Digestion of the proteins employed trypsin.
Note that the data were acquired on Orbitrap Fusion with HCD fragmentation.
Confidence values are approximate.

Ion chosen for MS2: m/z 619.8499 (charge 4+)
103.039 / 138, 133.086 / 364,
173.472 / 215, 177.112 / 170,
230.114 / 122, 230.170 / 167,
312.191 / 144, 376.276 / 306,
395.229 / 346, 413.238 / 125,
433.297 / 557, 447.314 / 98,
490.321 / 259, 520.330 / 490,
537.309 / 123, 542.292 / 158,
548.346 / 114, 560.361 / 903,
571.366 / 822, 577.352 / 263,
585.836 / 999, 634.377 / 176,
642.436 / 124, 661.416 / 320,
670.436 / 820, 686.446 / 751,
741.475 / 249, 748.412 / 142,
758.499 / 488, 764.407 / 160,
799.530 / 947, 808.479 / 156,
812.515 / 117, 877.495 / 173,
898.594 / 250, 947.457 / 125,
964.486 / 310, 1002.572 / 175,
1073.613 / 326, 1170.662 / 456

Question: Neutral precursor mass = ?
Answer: Subtract 1.00728 from the m/z and multiply the result by 4: 2475.370 Da.

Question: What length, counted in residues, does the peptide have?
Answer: Residues: 20.

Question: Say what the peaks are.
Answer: 230.114 internal-ATG; 230.170 whole tag; 376.276 y_1; 433.297 y_2; 490.321 b_2; 520.330 y_3; 634.377 y_4; 686.446 b_4; 748.412 y_5; 799.530 b_5; 898.594 b_6; 947.457 y_7-NH3; 964.486 y_7

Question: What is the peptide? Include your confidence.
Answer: [+229.1629]-FLPVIVNTATGAVTDNNSGK[+229.1629]
Estimated probability: 99%
Other candidates: none found

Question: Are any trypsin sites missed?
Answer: Count: 0.

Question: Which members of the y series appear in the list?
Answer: y1, y2, y3, y4, y5 and y7.

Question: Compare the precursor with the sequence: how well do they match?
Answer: Error -1.4 ppm vs. calculated m/z 619.8507.